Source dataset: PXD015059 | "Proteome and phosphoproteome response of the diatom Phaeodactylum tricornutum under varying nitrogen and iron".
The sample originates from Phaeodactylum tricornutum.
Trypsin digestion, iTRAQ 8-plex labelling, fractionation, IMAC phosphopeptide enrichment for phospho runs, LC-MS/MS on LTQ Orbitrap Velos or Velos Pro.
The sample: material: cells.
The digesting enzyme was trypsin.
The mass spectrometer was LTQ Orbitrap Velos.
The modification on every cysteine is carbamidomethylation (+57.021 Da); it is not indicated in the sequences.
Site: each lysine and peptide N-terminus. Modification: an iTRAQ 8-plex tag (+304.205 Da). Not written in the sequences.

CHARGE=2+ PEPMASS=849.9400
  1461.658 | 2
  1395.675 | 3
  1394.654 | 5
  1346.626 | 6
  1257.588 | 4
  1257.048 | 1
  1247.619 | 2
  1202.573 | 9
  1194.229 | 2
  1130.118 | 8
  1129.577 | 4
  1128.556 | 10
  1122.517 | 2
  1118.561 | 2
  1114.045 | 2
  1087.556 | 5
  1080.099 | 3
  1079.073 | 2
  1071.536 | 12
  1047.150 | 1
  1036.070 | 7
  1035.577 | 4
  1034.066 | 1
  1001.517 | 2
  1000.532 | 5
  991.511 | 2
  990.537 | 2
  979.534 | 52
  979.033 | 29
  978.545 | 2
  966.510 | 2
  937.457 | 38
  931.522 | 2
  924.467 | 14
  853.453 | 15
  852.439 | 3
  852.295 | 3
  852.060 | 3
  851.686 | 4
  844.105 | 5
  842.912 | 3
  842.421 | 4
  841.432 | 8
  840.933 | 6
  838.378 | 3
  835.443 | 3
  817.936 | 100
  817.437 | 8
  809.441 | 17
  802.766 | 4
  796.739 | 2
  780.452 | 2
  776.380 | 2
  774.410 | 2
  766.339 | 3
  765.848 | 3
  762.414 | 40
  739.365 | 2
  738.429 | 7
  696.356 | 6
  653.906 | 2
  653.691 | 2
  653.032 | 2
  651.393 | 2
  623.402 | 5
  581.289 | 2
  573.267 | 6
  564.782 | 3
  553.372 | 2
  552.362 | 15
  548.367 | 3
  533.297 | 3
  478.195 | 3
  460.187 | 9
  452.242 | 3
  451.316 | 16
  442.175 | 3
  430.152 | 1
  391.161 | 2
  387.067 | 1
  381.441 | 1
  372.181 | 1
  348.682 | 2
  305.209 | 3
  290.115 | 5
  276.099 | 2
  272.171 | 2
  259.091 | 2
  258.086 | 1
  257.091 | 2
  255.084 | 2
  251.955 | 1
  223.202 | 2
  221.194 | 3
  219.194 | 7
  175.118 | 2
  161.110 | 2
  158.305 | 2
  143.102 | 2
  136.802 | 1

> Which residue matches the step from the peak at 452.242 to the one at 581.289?
The spacing comes out at 129.047. That corresponds to glutamate (E), residue mass 129.043.

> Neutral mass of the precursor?
It is 1697.865 Da, since (m/z − 1.00728) × 2 gives that value.

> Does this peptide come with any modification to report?
Yes, this peptide carries oxidation on M1.

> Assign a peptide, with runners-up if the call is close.
1) M(+15.99)EQLDPFETLR, probability 0.90

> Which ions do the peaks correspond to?
175.118 y1
762.414 y6
990.537 y8
1247.619 y10
452.242 b1
581.289 b2
937.457 b5
1394.654 b9-NH3
817.936 p-CH4SO^2
840.933 p-H2O^2
841.432 p-NH3^2
305.209 whole tag